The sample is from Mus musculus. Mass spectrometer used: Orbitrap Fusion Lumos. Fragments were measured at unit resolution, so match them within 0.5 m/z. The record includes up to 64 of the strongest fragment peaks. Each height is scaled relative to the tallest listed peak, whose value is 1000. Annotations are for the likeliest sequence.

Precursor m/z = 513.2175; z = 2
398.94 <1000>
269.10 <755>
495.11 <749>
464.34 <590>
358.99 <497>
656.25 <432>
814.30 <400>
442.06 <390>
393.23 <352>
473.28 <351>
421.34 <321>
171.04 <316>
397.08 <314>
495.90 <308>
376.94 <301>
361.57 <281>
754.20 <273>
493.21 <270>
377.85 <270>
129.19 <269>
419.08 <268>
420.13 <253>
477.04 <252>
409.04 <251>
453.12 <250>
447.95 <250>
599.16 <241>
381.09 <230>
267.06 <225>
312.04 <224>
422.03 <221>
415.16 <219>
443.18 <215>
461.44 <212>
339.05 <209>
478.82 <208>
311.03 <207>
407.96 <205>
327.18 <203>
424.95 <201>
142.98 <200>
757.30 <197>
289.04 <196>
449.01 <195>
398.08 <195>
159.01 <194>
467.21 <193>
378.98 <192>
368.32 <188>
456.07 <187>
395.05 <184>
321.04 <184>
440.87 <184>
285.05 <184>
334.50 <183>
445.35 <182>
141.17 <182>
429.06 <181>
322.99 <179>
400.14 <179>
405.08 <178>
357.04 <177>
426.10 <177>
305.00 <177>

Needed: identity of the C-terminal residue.
K, lysine.

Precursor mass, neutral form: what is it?
1024.420 Da, i.e. (m/z − 1.00728) × 2.

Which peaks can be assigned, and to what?
142.98 -> a2; 171.04 -> b2; 311.03 -> b4-H2O; 358.99 -> y3; 464.34 -> prec-H3PO4++; 599.16 -> y7-H3PO4; 656.25 -> y8-H3PO4; 754.20 -> y8; 757.30 -> y9-H3PO4; 814.30 -> y10-H3PO4

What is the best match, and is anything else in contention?
LGTGGGGS(+79.97)PDK
Confidence: very high, 98%

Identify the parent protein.
E3 ubiquitin-protein ligase CHIP (Stub1, Q9WUD1), residues 13 to 23.